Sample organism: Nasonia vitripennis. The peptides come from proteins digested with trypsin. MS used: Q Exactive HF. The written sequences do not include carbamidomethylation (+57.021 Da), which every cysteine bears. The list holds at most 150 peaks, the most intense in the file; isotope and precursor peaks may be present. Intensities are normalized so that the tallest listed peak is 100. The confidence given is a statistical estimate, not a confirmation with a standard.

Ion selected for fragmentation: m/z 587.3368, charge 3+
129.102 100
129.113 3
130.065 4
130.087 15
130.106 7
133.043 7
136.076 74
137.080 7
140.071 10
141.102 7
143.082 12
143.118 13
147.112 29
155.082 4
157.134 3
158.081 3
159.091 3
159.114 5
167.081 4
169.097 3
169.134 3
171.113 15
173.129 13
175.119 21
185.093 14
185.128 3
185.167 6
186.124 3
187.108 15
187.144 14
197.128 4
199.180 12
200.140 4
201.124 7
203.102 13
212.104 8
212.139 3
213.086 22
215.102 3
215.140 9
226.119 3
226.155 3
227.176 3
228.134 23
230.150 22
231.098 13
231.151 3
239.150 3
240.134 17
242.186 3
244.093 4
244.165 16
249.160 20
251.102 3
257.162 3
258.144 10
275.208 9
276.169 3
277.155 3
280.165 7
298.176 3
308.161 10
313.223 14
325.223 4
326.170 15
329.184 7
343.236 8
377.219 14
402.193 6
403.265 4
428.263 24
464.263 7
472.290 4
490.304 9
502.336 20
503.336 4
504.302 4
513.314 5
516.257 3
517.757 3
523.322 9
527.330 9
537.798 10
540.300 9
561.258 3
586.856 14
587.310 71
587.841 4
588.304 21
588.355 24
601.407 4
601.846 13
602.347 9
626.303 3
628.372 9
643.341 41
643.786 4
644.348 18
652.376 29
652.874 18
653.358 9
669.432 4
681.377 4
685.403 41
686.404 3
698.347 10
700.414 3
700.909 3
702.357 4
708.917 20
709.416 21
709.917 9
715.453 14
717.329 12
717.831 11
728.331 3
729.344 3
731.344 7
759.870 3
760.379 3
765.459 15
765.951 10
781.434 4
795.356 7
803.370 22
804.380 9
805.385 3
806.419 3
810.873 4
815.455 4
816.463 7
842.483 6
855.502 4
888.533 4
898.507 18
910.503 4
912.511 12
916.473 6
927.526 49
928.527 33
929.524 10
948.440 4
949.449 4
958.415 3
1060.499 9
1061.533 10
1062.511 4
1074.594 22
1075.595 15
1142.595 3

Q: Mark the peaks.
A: y(1)-H2O 129.102, y(1)-NH3 130.087, y(1) 147.112, a(2) 203.102, b(2)-H2O 213.086, b(2) 231.098, y(2) 275.208, internal LTK-H2O 325.223, b(3)-H2O 326.170, internal LTK 343.236, internal TKF 377.219, y(3) 403.265, y(8)^2+ 464.263, internal LTKF 490.304, y(4) 502.336, y(4) iso1 503.336, y(9)^2+ 537.798, b(5)-H2O 540.300, y(5) 601.407, y(10)^2+ 601.846, y(10)^2+ iso1 602.347, y(11)^2+ 652.376, y(11)^2+ iso1 652.874, y(12)-NH3^2+ 700.414, y(12)^2+ 708.917, y(12)^2+ iso1 709.416, y(12)^2+ iso2 709.917, y(6) 715.453, y(13)^2+ 765.459, b(7)-H2O 815.455, b(7)-NH3 816.463, y(8)-NH3 910.503, b(8)-H2O 912.511, y(8) 927.526, y(8) iso1 928.527, y(8) iso2 929.524, y(9) 1074.594, y(9) iso1 1075.595, b(10)-NH3 1142.595

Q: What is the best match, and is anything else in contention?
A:
* ETILTKFPDNVVQKK | confident, 99%

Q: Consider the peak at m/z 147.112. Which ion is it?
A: What appears at m/z 147.112 is y(1), namely the last residue (K), charge 1+.